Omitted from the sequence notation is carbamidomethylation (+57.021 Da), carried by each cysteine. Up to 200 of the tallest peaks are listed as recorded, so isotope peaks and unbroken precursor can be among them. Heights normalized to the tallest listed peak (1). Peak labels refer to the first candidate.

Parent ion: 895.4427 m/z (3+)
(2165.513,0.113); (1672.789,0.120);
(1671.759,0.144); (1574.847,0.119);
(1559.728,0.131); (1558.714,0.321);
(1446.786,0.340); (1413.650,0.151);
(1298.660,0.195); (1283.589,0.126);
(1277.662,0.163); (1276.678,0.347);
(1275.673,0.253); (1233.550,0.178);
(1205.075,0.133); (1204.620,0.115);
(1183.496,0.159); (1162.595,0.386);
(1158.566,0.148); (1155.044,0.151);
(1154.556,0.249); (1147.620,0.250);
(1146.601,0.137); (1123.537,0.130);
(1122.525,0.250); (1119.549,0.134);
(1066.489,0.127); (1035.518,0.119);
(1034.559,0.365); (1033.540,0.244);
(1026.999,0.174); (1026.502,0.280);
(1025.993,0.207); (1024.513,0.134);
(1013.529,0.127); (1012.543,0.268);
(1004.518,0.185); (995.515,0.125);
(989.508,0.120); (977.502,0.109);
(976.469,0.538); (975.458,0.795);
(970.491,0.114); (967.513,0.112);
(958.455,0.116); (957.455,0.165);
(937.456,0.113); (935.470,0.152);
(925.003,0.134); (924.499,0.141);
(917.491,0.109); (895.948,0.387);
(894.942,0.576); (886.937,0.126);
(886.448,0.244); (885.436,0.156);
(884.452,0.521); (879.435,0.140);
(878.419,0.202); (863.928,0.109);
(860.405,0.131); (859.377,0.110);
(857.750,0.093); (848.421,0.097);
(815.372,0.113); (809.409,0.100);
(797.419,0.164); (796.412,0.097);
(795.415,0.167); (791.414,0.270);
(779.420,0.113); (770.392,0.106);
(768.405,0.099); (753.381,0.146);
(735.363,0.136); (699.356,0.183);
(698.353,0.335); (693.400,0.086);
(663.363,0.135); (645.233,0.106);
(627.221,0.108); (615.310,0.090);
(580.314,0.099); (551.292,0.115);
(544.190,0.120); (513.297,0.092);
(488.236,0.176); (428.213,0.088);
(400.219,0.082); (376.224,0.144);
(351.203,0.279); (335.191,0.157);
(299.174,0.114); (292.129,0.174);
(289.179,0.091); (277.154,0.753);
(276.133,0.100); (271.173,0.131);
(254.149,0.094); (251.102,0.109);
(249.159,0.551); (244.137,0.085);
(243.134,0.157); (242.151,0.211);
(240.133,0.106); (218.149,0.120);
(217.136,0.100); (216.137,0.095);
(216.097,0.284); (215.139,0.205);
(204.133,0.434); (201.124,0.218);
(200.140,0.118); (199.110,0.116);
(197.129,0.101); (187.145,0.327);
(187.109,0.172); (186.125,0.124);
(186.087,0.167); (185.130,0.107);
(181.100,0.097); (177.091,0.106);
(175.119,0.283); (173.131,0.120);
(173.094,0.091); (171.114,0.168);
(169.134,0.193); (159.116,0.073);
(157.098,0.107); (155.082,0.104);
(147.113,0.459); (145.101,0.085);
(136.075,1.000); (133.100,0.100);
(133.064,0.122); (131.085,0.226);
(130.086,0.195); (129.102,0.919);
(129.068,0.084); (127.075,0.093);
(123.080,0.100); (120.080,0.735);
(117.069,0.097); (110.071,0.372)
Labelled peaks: 147.113 (y1), 204.133 (y2), 351.203 (y3), 551.292 (y5), 698.353 (y6), 797.419 (y7), 884.452 (y8), 1012.543 (y9), 957.455 (y17++), 1025.993 (y18++), 1154.556 (y21++), 277.154 (b2), 376.224 (b3), 1558.714 (b14), 1671.759 (b15), 129.102 (y1-H2O), 130.086 (y1-NH3), 186.125 (y2-H2O), 187.109 (y2-NH3), 779.420 (y7-H2O), 995.515 (y9-NH3), 1122.525 (b20-H2O++), 1158.566 (b21-NH3++), 249.159 (a2), 276.133 (AFG internal), 110.071 (immonium H), 120.080 (immonium F), 136.075 (immonium Y), 699.356 (y6 13C), 1026.502 (y18++ 13C), 1026.999 (y18++ 13C2), 1559.728 (b14 13C)
Likeliest peptide: IYVASVHQDLSDDDIKSVFEAFGK picked at isotope +1
Confidence in the match: 0.65
Next best: IYVASVHQ[Deamidated]DLSDDDIKSVFEAFGK (confidence 0.05)

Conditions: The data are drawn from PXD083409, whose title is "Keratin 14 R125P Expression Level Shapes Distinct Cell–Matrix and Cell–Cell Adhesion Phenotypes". Biological source: Homo sapiens. Experimental condition: material: integrin adhesion complexes from keratinocytes; time: 72 h culture; extract: DTBP-crosslinked integrin adhesion complex isolation, in-gel trypsin digestion. Enzyme used for proteolysis: trypsin. The data come from Q Exactive HF.